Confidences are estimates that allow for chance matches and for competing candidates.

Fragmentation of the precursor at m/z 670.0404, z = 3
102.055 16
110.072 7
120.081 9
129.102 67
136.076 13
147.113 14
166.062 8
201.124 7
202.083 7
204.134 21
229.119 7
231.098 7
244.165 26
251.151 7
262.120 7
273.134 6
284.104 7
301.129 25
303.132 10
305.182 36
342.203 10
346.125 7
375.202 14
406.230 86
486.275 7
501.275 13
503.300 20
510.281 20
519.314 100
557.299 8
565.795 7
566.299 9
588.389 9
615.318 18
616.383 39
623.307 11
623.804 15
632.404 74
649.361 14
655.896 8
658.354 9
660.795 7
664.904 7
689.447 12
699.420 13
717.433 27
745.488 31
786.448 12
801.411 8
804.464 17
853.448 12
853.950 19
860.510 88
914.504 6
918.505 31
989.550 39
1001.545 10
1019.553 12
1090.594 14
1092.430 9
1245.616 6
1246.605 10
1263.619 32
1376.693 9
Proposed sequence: KINFLTSNTEDLLITTGK
Confidence in the match: 0.99
Modified residues: none
Formula: C89H150N22O30
Share of listed intensity explained: 81%
Neutral mass: 2007.099 Da
Order not fixed by the main ion series: K1-F4
Peak assignments: immonium E = 102.055, immonium F = 120.081, y(1)-H2O = 129.102, y(1) = 147.113, internal-DL-CO = 201.124, internal-SN = 202.083, y(2) = 204.134, internal-DL = 229.119, internal-TE = 231.098, internal-NF = 262.120, internal-TSN = 303.132, y(3) = 305.182, internal-DLL = 342.203, internal-TED = 346.125, internal-INF = 375.202, y(4) = 406.230, b(4)-NH3 = 486.275, b(9)-H2O 2+ = 501.275, b(4) = 503.300, b(9) 2+ = 510.281, y(5) = 519.314, b(10)-H2O 2+ = 565.795, b(10)-H2O 2+ iso1 = 566.299, a(5) = 588.389, b(5) = 616.383, b(11)-H2O 2+ = 623.307, b(11)-NH3 2+ = 623.804, y(6) = 632.404, b(6)-H2O = 699.420, b(6) = 717.433, y(7) = 745.488, b(7)-H2O = 786.448, b(7) = 804.464, y(8) = 860.510, b(8) = 918.505, y(9) = 989.550, b(9)-H2O = 1001.545, b(9) = 1019.553, y(10) = 1090.594, b(11)-H2O = 1245.616, b(11)-NH3 = 1246.605, b(11) = 1263.619, b(12) = 1376.693

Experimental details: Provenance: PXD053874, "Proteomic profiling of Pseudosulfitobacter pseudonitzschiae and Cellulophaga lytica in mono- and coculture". Species listed for the study: Cellulophaga lytica and Pseudosulfitobacter pseudonitzschiae. Recorded for this sample: material: cells from agar colonies; medium: RMAR agar (1.2% agar). Protease used: trypsin. Fragmentation: HCD; instrument: Orbitrap Exploris 480.